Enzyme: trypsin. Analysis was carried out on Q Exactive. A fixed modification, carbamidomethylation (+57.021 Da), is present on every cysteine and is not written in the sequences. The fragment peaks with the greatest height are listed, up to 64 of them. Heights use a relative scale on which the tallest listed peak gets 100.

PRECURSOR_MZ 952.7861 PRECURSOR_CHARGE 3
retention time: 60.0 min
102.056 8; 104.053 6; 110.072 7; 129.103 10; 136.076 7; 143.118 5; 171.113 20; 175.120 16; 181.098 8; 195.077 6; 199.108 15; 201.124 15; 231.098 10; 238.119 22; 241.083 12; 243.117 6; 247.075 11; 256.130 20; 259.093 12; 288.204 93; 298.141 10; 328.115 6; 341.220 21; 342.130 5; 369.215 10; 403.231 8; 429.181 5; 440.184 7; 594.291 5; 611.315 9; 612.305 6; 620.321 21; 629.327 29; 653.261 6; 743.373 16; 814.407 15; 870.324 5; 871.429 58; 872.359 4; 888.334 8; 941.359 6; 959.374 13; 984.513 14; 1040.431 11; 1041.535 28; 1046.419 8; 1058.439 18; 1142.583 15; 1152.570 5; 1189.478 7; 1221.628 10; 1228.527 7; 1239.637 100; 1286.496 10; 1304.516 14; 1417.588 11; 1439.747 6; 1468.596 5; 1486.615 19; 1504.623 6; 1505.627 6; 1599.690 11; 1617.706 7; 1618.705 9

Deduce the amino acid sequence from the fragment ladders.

Taking the precursor at m/z 952.7861 with its charge of 3+, we get a neutral mass of 2855.336 Da.

y series, C-terminal residue first, counted from water plus a proton (19.018):
y1 175.120: +156.102 = R
y2 288.204: +113.084 = L/I
y3 403.231: +115.027 = D
y5 629.327: +226.096 = a gap that fits E + P (order open)
y6 743.373: +114.046 = N
y7 814.407: +71.034 = A
y8 871.429: +57.022 = G
y9 984.513: +113.084 = L/I
y10 1041.535: +57.022 = G
y11 1142.583: +101.048 = T
y12 1239.637: +97.054 = P
y14 1439.747: +200.110 = a gap that fits L/I + S, or T + V (order open)
Going from the last y ion to the whole peptide (MH+): 1416.60 = a gap, left open

b ions in order from the N-terminus, measured from a proton (1.007):
b2 259.093: +258.086 = maybe E + E
b(n) 888.334: +629.241 = a gap, left open
b(n) 959.374: +71.040 = A
b(n) 1058.439: +99.065 = V
b(n) 1189.478: +131.039 = M
b(n) 1304.516: +115.038 = D
b(n) 1417.588: +113.072 = L/I
b(n) 1504.623: +87.035 = S
b(n) 1617.706: +113.083 = L/I

So far the sequence reads <gap 258.086><gap 629.241>AVMDLSLPTGLGAN<gap 226.096>DLR, with masses in place of the unread parts. I and L are not distinguished.

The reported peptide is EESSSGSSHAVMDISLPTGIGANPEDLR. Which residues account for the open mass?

- EE: calculated 258.085, observed 258.086
- SSSGSSH: calculated 629.241, observed 629.241
- PE: calculated 226.095, observed 226.096
Peptide mass: 2855.324 Da (calculated).

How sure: very strong
Explained peaks: 102.06 [a1], 104.05 [M immonium], 110.07 [H immonium], 143.12 [int. AV-CO], 171.11 [int. AV], 175.12 [y1], 181.10 [int. PT-H2O], 199.11 [int. PT], 201.12 [int. IS], 231.10 [a2], 238.12 [int. PTG-H2O], 241.08 [b2-H2O], 247.08 [int. MD], 256.13 [int. PTG], 259.09 [b2], 288.20 [y2], 328.12 [b3-H2O], 342.13 [int. PED], 369.22 [int. LPTG], 403.23 [y3], 611.32 [y5-H2O], 612.31 [y5-NH3], 620.32 [y12²⁺], 629.33 [y5], 743.37 [y6], 814.41 [y7], 870.32 [b9-H2O], 871.43 [y8], 888.33 [b9], 941.36 [b10-H2O], 959.37 [b10], 984.51 [y9], 1040.43 [b11-H2O], 1041.54 [y10], 1058.44 [b11], 1142.58 [y11], 1189.48 [b12], 1221.63 [y12-H2O], 1239.64 [y12], 1286.50 [b13-H2O], 1304.52 [b13], 1417.59 [b14], 1439.75 [y14], 1486.62 [b15-H2O], 1504.62 [b15], 1505.63 [b15 M+1], 1599.69 [b16-H2O], 1617.71 [b16], 1618.71 [b16 M+1]